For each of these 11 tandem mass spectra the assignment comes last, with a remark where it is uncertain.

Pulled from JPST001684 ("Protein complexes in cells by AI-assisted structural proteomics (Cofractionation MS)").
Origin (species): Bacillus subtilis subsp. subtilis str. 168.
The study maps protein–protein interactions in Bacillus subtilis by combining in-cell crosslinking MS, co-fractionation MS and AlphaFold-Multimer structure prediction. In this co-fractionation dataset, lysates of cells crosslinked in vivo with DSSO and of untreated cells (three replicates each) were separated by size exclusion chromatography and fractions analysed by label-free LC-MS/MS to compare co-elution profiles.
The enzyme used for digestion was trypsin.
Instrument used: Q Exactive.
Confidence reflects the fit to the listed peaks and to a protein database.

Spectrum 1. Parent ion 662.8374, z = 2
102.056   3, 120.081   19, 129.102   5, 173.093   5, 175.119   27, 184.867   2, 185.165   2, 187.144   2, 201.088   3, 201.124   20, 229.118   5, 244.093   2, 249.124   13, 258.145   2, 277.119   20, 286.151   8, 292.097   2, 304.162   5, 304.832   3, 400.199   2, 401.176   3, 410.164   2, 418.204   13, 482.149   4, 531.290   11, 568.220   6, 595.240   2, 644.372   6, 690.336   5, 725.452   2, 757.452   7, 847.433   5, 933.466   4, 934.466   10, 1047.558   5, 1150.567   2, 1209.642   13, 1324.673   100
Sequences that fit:
#1 DLTTDLIINER plus a sodium ion in place of a proton (+21.982 Da), site not determined [0.90]
Peak labels:
* 102.056 = imm. E
* 175.119 = y1
* 201.124 = a2
* 229.118 = b2
* 286.151 = y2-18
* 304.162 = y2
* 400.199 = y3-18
* 401.176 = y3-17
* 418.204 = y3
* 531.290 = y4
* 568.220 = b5
* 644.372 = y5
* 757.452 = y6
* 1150.567 = b10
* 1209.642 = y10
* 1324.673 = prec

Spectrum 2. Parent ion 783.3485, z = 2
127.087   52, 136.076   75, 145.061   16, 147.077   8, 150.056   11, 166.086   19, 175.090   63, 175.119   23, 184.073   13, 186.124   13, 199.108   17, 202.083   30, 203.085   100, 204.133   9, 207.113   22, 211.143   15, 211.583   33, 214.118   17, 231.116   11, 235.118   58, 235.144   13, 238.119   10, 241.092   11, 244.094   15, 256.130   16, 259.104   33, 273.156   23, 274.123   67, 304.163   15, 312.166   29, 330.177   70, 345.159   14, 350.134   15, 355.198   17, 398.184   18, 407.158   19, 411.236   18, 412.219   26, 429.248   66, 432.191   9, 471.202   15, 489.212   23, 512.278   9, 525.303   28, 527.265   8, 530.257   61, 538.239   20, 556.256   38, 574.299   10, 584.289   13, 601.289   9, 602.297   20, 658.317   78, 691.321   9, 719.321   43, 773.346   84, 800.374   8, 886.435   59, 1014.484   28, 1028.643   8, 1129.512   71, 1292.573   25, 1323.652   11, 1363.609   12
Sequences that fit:
#1 AMAYDQIDGAPEER [0.99]
Elemental formula: C65H100N18O25S
Monoisotopic mass: 1564.6828 Da
Termini: one end was not made by the enzyme
Peak labels:
* 136.076 = imm. Y
* 175.090 = a2
* 175.119 = y1
* 203.085 = b2
* 244.094 = int DQ
* 274.123 = b3
* 304.163 = y2
* 350.134 = int AYD
* 407.158 = int YDQ
* 530.257 = y4
* 556.256 = y10-18^2
* 601.289 = y5
* 658.317 = y6
* 773.346 = y7
* 886.435 = y8
* 1014.484 = y9
* 1129.512 = y10
* 1292.573 = y11
* 1363.609 = y12

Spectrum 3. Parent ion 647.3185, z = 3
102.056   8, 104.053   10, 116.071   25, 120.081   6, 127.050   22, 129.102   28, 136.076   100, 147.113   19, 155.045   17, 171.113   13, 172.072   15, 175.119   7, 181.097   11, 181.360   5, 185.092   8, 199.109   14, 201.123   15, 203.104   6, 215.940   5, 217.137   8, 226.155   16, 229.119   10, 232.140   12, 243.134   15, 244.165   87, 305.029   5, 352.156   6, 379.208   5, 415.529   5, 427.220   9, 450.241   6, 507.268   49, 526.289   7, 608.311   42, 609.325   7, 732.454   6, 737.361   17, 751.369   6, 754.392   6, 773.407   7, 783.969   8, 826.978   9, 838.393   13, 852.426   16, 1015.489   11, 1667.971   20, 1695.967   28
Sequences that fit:
#1 GNPTVEVEVYTE[Methyl]TGAFGR [0.70]
#2 GNPTVEVE[Methyl]VYTETGAFGR [0.05]
#3 GNPTVE[Methyl]VEVYTETGAFGR [0.05]
#4 something unlisted [0.20]
Peak labels, assuming the first:
* 102.056 = imm. E
* 120.081 = imm. F
* 136.076 = imm. Y
* 155.045 = b2-17
* 172.072 = b2
* 175.119 = y1
* 232.140 = y2
* 352.156 = b4-18
* 379.208 = y3
* 427.220 = int PTVE
* 450.241 = y4
* 507.268 = y5
* 526.289 = int PTVEV
* 608.311 = y6
* 751.369 = y7
* 852.426 = y8
* 1015.489 = y9

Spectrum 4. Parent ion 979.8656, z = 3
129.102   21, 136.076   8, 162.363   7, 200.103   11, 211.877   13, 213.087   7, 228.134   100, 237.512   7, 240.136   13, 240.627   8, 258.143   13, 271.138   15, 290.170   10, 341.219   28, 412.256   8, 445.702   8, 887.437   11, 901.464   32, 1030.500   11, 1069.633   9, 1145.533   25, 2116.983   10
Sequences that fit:
#1 LNIAQAIFEKPDILLLDEPTNAIDE[Methyl]K [0.25]
#2 LNIAQAIFEKPDILLLDEPTNAID[Methyl]EK [0.10]
#3 something unlisted [0.65]
Peak labels, assuming the first:
* 129.102 = y1-18
* 200.103 = int AQ
* 213.087 = int PD
* 228.134 = b2
* 240.136 = int EK-18
* 258.143 = int EK
* 271.138 = int AQA
* 290.170 = y2
* 341.219 = b3
* 412.256 = b4
* 901.464 = y8
* 1030.500 = y9
* 1145.533 = y10

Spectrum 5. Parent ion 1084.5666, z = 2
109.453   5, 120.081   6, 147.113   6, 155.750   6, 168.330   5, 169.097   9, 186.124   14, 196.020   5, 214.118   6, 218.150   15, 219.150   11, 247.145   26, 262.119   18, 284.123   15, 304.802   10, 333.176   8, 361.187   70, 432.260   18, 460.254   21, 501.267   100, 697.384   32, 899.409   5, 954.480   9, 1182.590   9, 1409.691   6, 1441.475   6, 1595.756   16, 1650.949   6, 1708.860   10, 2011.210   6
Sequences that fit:
#1 VFNVLGENIDLNE[Methyl]PVPADAK [0.80]
#2 something unlisted [0.20]
Peak labels:
* 120.081 = imm. F
* 147.113 = y1
* 169.097 = int PA
* 186.124 = int NV-28
* 214.118 = int NV
* 218.150 = y2
* 219.150 = a2
* 247.145 = b2
* 262.119 = int FN
* 284.123 = int PAD
* 333.176 = y3
* 361.187 = b3
* 432.260 = a4
* 460.254 = b4
* 501.267 = y5
* 697.384 = y7
* 954.480 = y9
* 1182.590 = y11
* 1708.860 = y16

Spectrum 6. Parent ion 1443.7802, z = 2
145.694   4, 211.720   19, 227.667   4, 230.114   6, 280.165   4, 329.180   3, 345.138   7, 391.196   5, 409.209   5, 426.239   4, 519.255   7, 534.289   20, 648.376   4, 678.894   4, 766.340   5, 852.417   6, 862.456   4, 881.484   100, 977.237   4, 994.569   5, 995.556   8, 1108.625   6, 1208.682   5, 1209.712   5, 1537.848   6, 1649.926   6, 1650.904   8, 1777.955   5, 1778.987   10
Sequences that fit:
#1 EPVTQDNPLLQLDNVTLLPHIGSATAK at M+2 [0.55]
#2 something unlisted [0.45]
Peak labels:
* 230.114 = int TQ
* 329.180 = int VTQ
* 409.209 = b4-18
* 534.289 = y6
* 766.340 = b7-18
* 881.484 = y9
* 994.569 = y10
* 1649.926 = y16

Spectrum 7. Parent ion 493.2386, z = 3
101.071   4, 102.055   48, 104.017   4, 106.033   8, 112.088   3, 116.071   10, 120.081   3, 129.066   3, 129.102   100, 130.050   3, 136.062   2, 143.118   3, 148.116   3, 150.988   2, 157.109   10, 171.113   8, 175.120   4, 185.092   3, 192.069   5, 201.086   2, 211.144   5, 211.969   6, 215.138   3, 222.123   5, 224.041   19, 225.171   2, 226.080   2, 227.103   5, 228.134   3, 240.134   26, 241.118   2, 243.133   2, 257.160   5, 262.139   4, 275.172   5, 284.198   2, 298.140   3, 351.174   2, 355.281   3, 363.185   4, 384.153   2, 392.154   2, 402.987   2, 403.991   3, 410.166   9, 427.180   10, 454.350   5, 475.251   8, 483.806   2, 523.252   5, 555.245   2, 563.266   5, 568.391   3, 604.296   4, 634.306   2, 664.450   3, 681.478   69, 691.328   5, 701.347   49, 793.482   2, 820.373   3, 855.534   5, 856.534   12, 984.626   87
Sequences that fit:
#1 ENTTIVEGAGE[Methyl]TDK [0.40]
#2 something unlisted [0.60]
Peak labels:
* 102.055 = a1
* 129.102 = y1-18
* 226.080 = b2-18
* 262.139 = y2
* 363.185 = y3
* 563.266 = y5
* 634.306 = y6
* 691.328 = y7
* 820.373 = y8

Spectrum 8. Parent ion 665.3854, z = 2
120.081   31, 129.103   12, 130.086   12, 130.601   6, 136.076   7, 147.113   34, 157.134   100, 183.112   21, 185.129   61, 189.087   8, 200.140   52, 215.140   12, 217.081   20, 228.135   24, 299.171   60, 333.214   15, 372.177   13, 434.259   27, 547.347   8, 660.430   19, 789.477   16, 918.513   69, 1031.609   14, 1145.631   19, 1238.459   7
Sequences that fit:
#1 ALNIEEIITSVK [0.75]
#2 something unlisted [0.25]
Peak labels:
* 129.103 = y1-18
* 130.086 = y1-17
* 147.113 = y1
* 157.134 = a2
* 185.129 = b2
* 189.087 = int TS
* 200.140 = int LN-28
* 215.140 = int IT
* 228.135 = int LN
* 299.171 = b3
* 333.214 = y3
* 372.177 = int IEE
* 434.259 = y4
* 547.347 = y5
* 660.430 = y6
* 789.477 = y7
* 918.513 = y8
* 1031.609 = y9
* 1145.631 = y10

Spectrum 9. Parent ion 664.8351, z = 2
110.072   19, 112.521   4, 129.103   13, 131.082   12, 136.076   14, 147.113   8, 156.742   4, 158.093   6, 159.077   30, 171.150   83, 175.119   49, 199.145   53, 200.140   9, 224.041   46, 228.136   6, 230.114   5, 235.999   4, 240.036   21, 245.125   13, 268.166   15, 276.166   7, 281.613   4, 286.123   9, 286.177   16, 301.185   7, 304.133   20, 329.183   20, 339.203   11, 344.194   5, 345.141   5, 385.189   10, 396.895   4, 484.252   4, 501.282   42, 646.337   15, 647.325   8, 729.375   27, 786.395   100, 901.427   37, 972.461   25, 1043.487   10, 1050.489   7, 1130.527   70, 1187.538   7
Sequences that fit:
#1 VVSAADGPMPQTR [0.99]
Elemental formula: C55H93N17O19S
Monoisotopic mass: 1327.6554 Da
Termini: one end was not made by the enzyme
Peak labels:
* 131.082 = int SA-28
* 158.093 = y1-17
* 159.077 = int SA
* 171.150 = a2
* 175.119 = y1
* 199.145 = b2
* 230.114 = int QT
* 268.166 = b3-18
* 276.166 = y2
* 286.123 = int GPM
* 286.177 = b3
* 329.183 = int VSAA
* 339.203 = b4-18
* 345.141 = int SAAD
* 385.189 = y7-17^2
* 484.252 = y4-17
* 501.282 = y4
* 729.375 = y6
* 786.395 = y7
* 901.427 = y8
* 972.461 = y9
* 1043.487 = y10
* 1130.527 = y11

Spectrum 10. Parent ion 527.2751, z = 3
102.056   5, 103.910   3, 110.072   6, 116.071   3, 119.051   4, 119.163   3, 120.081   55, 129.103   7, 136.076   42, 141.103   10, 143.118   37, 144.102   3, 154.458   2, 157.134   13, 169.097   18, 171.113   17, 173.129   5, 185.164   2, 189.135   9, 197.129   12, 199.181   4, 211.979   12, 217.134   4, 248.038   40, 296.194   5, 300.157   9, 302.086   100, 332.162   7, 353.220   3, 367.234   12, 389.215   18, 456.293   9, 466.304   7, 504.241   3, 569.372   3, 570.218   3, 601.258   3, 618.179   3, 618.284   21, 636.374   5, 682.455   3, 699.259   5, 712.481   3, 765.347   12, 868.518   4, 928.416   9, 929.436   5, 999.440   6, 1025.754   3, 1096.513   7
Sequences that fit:
#1 AVITVPAYFNDAER[Methyl] [0.60]
#2 AVITVPAYFNDAE[Methyl]R [0.25]
Peak labels, assuming the first:
* 102.056 = imm. E
* 120.081 = imm. F
* 136.076 = imm. Y
* 141.103 = int PA-28
* 143.118 = a2
* 169.097 = int PA
* 171.113 = b2
* 189.135 = y1
* 197.129 = int VP
* 332.162 = int PAY
* 367.234 = b4-18
* 389.215 = y3
* 466.304 = b5-18
* 504.241 = y4
* 601.258 = y5-17
* 618.284 = y5
* 765.347 = y6
* 928.416 = y7
* 1096.513 = y9

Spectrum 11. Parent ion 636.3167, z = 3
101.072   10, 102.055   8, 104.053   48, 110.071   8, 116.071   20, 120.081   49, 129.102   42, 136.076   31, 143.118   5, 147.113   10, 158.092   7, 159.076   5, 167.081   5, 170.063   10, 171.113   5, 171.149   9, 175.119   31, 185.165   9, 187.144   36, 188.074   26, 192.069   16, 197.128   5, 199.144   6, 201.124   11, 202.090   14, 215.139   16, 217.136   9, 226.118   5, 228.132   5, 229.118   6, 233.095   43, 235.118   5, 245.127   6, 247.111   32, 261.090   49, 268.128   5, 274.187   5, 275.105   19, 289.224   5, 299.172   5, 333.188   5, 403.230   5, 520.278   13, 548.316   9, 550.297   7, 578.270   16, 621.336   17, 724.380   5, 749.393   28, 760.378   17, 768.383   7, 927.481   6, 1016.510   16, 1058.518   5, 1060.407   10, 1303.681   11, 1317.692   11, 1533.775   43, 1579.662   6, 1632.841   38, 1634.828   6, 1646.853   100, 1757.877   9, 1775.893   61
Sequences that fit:
#1 ME[Methyl]LSEIRAELE[Methyl]NMASR [0.10]
#2 ME[Methyl]LSEIRAE[Methyl]LENMASR [0.10]
#3 ME[Methyl]LSEIR[Methyl]AELENMASR [0.10]
#4 something unlisted [0.70]
Peak labels, assuming the first:
* 102.055 = imm. E
* 104.053 = imm. M
* 158.092 = y1-17
* 175.119 = y1
* 245.127 = y2-17
* 247.111 = a2
* 275.105 = b2
* 333.188 = y3
* 578.270 = y5
* 760.378 = y13^2
* 1303.681 = y11
* 1632.841 = y14
* 1757.877 = y15-18
* 1775.893 = y15